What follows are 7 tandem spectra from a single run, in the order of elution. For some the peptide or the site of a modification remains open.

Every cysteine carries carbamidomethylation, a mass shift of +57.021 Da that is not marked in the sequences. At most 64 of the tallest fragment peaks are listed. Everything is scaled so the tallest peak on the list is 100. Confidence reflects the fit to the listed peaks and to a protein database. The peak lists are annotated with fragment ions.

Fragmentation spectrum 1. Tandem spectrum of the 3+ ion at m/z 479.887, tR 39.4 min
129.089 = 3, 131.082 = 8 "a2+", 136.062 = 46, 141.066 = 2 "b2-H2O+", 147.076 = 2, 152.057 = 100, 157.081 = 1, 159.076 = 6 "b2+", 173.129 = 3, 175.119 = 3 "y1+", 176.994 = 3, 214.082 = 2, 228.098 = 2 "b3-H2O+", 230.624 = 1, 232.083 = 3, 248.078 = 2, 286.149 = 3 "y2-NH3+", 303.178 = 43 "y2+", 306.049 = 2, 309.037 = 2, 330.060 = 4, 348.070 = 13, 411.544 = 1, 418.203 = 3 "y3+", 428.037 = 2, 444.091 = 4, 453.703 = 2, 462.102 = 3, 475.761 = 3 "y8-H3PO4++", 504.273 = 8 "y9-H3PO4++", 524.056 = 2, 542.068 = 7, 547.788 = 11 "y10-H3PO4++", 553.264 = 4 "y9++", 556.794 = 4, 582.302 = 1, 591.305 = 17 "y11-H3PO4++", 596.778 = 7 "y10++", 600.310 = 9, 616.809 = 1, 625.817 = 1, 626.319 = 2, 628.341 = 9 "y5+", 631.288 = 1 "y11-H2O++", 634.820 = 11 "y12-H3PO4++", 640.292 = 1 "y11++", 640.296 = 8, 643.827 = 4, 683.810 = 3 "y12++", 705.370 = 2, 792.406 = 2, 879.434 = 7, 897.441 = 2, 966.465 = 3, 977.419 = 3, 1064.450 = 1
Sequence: ASSSGPRS(+79.97)PLDQR
Probability: 0.99
Modified residues: phosphorylation on S8
Molecular formula: C54H93N20O24P
Matched intensity: 36%

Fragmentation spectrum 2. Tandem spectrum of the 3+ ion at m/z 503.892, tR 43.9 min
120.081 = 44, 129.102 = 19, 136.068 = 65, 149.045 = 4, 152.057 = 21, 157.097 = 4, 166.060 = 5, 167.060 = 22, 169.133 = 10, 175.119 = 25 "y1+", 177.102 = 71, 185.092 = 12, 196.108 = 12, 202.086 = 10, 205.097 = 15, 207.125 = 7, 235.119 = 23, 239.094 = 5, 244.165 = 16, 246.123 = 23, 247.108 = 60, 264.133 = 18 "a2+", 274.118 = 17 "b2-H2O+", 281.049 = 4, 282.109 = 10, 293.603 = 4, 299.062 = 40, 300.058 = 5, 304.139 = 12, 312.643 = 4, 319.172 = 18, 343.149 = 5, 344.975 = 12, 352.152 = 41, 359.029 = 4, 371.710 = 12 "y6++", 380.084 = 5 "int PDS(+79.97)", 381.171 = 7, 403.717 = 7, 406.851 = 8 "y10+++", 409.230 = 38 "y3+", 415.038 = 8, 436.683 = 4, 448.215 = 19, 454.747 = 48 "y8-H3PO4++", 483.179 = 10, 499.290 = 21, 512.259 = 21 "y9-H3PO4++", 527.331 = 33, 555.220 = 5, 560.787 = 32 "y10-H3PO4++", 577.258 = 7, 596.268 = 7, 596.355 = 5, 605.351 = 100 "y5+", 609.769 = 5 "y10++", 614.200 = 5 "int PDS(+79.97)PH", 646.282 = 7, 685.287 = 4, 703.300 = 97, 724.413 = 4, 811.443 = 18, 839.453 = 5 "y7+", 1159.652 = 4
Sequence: QYPDS(+79.97)PHPVPHR
Probability: 0.99
Modified residues: phosphorylation on S5
Molecular formula: C64H93N20O21P
Matched intensity: 28%

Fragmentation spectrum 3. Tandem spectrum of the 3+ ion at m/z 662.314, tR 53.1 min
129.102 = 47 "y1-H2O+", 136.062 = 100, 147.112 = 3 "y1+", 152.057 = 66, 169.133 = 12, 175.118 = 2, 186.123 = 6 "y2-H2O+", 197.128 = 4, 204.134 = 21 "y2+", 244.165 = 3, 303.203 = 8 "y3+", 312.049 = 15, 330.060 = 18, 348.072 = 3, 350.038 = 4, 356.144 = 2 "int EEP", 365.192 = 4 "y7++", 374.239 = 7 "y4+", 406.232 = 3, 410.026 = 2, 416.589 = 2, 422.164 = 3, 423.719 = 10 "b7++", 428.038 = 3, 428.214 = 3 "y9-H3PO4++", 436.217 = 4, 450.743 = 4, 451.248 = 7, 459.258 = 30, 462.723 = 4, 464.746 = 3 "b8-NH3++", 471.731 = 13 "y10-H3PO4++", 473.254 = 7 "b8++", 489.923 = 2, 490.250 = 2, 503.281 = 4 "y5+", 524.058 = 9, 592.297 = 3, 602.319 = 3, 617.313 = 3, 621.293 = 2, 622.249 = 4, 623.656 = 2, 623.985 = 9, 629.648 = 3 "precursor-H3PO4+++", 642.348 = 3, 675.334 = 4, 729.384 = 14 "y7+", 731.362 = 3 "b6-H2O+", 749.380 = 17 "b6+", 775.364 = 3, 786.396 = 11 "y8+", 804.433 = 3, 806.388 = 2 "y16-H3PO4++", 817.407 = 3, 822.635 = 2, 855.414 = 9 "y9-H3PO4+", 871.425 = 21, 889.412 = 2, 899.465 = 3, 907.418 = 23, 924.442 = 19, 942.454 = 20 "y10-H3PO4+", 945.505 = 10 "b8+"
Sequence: KFSKEEPVSS(+79.97)GPEEAVGK
Probability: 0.90
Also possible: KFSKEEPVS(+79.97)SGPEEAVGK 0.05
Modified residues: phosphorylation on S10
Molecular formula: C83H134N21O33P
Matched intensity: 35%

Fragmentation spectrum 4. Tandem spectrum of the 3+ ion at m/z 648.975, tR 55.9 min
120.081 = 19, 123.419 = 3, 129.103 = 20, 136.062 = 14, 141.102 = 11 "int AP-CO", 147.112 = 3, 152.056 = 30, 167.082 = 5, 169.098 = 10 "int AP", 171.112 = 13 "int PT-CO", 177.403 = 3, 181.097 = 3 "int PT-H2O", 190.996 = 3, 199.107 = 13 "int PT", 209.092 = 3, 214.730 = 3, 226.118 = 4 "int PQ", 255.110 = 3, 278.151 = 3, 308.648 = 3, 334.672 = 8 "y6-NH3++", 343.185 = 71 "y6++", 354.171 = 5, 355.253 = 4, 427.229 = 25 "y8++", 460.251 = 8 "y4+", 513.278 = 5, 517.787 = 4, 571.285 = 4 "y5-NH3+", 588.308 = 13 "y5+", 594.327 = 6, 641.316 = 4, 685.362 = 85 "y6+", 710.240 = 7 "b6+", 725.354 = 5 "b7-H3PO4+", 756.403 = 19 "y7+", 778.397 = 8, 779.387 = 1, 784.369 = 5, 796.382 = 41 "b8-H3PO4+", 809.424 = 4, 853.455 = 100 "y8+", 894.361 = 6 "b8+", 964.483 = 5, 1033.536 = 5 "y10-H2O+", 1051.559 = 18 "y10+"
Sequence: SDKS(+79.97)PDLAPTPAPQSTPR
Probability: 0.70
Also possible: S(+79.97)DKSPDLAPTPAPQSTPR 0.20

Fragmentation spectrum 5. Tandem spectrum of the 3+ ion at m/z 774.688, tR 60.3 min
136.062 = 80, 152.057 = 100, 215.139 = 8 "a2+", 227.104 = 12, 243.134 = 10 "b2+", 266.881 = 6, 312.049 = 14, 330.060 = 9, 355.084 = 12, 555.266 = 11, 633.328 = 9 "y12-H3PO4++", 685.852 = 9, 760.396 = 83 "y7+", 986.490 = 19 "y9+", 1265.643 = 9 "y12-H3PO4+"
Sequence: LEPSTSTDQPVT(+79.97)PEPTSQATR
Probability: 0.55

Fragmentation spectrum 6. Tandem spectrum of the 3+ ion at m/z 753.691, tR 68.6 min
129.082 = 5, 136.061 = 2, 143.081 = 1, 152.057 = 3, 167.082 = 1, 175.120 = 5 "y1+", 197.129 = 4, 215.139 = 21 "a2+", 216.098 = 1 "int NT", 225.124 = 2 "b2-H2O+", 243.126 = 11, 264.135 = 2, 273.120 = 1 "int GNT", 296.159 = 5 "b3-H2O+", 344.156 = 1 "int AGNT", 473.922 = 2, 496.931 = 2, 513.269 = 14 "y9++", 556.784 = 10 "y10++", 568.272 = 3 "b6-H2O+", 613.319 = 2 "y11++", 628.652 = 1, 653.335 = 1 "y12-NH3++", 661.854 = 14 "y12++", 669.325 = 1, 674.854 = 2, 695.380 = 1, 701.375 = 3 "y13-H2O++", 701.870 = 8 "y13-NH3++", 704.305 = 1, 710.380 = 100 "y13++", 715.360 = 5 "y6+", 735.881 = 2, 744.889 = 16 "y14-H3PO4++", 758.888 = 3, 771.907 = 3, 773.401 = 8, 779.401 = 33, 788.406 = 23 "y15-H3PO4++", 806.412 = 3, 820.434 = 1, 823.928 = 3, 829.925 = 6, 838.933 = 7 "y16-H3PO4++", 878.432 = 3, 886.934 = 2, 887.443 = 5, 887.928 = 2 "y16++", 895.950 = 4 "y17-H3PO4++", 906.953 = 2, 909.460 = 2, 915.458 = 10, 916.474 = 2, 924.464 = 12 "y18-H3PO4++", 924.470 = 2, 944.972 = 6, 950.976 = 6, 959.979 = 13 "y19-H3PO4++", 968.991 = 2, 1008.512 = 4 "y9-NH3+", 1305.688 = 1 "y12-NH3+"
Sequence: ELAGNTSS(+79.97)PPLSPGRPSPMQR
Probability: 0.98
Modified residues: phosphorylation on S8
Molecular formula: C91H152N29O34PS
Matched intensity: 65%

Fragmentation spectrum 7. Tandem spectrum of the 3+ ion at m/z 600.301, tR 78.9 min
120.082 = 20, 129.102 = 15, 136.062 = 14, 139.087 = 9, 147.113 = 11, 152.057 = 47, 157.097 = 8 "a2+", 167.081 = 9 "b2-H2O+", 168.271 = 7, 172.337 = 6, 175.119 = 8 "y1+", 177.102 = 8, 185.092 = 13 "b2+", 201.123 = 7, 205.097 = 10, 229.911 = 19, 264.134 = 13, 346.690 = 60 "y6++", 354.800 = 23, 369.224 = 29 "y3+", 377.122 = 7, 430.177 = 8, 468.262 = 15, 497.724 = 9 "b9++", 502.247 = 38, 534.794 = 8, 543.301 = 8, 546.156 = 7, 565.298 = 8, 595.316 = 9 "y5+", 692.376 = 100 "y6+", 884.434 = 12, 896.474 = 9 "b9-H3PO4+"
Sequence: SPS(+79.97)PPLPTHIPPEPPR
Probability: 0.60
Also possible: S(+79.97)PSPPLPTHIPPEPPR 0.20; SPSPPLPT(+79.97)HIPPEPPR 0.10

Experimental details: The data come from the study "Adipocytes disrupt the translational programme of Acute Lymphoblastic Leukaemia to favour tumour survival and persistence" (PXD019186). Source organism: Homo sapiens. Recorded for this sample: strain: Nalm-6; material: leukaemia cells isolated from co-culture; health: acute lymphoblastic leukaemia; medium: RPMI 1640 with 10% FBS; extract: phosphopeptides (TiO2 enrichment). Digestion protease: trypsin. Spectra from Q Exactive.